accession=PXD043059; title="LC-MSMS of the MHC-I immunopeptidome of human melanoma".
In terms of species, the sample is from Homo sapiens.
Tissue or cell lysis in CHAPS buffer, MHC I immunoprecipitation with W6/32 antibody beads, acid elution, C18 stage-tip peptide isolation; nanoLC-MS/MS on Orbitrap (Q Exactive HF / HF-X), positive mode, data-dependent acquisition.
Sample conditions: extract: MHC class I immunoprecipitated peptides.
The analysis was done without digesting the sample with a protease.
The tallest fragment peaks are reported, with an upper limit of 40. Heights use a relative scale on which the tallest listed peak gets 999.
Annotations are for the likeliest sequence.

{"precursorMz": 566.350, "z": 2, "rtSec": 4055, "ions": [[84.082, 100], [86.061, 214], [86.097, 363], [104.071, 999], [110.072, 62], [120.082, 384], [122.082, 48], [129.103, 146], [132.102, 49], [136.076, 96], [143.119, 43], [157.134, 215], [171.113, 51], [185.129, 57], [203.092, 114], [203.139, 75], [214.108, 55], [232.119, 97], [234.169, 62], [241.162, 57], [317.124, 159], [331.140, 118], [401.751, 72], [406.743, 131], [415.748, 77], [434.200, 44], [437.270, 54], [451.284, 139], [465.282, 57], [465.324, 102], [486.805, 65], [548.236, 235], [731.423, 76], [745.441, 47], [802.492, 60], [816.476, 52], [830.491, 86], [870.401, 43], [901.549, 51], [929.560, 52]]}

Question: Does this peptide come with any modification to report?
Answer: No modification to report.

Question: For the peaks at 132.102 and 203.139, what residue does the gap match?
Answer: gap=71.037; residue=alanine (A); residue mass=71.037

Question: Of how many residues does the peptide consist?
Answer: 10 residues long.

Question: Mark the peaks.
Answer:
* 132.102 = y1 +L
* 203.139 = y2 +A
* 185.129 = b2 +AL
* 731.423 = b6
* 830.491 = b7 +V
* 415.748 = b7^2
* 929.560 = b8 +V
* 465.282 = b8^2
* 406.743 = b7-H2O^2
* 157.134 = a2
* 802.492 = a7
* 84.082 = Imm-K-NH3
* 86.097 = Imm-L/I
* 120.082 = Imm-F

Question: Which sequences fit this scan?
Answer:
#1 ALFRDKVVAL - secure

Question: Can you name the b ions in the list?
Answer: b2, b6, b7 and b8.

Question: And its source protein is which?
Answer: ADP-ribosylation factor GTPase-activating protein 1 (ARFGAP1, Q8N6T3), residues 109 to 118.

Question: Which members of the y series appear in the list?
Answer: y1 and y2.